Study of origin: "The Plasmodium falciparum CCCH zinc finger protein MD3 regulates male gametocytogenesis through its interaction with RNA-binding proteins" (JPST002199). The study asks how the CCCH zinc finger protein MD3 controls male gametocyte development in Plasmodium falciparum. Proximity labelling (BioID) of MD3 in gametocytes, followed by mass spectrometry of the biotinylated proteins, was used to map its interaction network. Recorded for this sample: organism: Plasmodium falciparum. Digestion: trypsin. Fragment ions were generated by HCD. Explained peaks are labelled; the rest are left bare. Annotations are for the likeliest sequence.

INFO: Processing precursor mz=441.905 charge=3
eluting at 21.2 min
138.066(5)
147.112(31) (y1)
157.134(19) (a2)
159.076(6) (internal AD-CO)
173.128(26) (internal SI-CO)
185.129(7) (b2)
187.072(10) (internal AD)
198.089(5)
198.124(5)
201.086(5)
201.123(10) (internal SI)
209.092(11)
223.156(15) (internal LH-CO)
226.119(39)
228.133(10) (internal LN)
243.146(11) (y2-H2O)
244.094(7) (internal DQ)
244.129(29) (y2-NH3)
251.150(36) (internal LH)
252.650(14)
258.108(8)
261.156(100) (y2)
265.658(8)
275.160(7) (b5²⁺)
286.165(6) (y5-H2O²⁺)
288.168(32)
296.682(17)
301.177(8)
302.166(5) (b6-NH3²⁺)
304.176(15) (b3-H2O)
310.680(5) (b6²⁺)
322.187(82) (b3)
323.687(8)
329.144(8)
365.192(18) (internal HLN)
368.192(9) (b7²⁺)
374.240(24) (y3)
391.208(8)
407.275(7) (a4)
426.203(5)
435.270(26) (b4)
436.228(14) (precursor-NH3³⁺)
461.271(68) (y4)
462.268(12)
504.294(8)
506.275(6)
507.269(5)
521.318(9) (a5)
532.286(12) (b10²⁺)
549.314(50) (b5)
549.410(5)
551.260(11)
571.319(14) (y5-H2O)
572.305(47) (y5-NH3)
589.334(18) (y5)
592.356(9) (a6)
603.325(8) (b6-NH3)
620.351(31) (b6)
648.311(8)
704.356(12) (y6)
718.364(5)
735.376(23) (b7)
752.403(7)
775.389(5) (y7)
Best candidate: ALHLNADQSINK
Confidence: 0.99
Explained intensity: 77%; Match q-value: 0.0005; Observed mass: 1322.693 Da; Residues whose order the peaks leave open: A1-L2